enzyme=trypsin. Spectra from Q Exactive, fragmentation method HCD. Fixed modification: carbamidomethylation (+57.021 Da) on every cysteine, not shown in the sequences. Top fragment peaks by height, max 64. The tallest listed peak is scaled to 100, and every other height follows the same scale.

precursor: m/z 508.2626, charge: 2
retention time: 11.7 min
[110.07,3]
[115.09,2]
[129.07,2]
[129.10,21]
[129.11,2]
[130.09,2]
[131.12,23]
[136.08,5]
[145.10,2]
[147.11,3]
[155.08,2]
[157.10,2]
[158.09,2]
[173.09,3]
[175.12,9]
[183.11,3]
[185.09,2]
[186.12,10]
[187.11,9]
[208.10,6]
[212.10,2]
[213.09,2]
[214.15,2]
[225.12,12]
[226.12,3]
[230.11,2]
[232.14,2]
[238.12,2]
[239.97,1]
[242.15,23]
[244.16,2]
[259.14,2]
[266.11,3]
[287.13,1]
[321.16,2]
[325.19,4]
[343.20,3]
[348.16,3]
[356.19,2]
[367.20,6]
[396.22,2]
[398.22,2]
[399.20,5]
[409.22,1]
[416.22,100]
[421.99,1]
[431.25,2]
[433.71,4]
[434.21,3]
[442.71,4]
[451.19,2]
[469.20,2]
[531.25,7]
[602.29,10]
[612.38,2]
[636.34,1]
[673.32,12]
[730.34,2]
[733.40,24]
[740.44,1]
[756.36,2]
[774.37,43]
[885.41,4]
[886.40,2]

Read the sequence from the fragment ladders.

Precursor record: m/z 508.2626 | charge 2+ | neutral mass 1014.511 Da.

The y ladder begins at 19.018 (water plus a proton) and is read from the C-terminus:
y1 175.12: +156.10 = R
y2 232.14: +57.02 = G
y4 416.22: +184.08 = a gap (could be P + S, in either order)
y5 531.25: +115.03 = D
y6 602.29: +71.04 = A
y7 673.32: +71.03 = A
y8 774.37: +101.05 = T
Between the last y ion and the whole peptide (MH+): 241.15 = a gap (could be L/I + Q, in either order)

Start at 1.007 (a proton) and follow the b series from the N-terminus:
b2 242.15: +241.14 = a gap (could be L/I + Q, in either order)
b3 343.20: +101.05 = T

Putting the steps together: <241.14>TAAD<184.08>GR. This is not a full sequence.

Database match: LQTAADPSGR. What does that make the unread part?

The gap of 241.14 is LQ, calculated 241.143.
The gap of 184.08 is PS, calculated 184.085.
The whole peptide comes to 1014.509 Da, against 1014.511 measured.

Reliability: confident, 99%
What each peak is: 175.12 y1, 232.14 y2, 416.22 y4, 531.25 y5, 602.29 y6, 673.32 y7, 774.37 y8, 242.15 b2, 343.20 b3, 158.09 y1-NH3, 398.22 y4-H2O, 399.20 y4-NH3, 756.36 y8-H2O, 885.41 y9-NH3, 442.71 y9-H2O++, 225.12 b2-NH3, 325.19 b3-H2O, 396.22 b4-H2O, 214.15 a2, 145.10 internal TA-CO, 155.08 internal TA-H2O, 157.10 internal PS-CO, 173.09 internal TA, 185.09 internal PS, 212.10 internal QT-H2O, 213.09 internal DP, 230.11 internal QT, 129.11 imm. R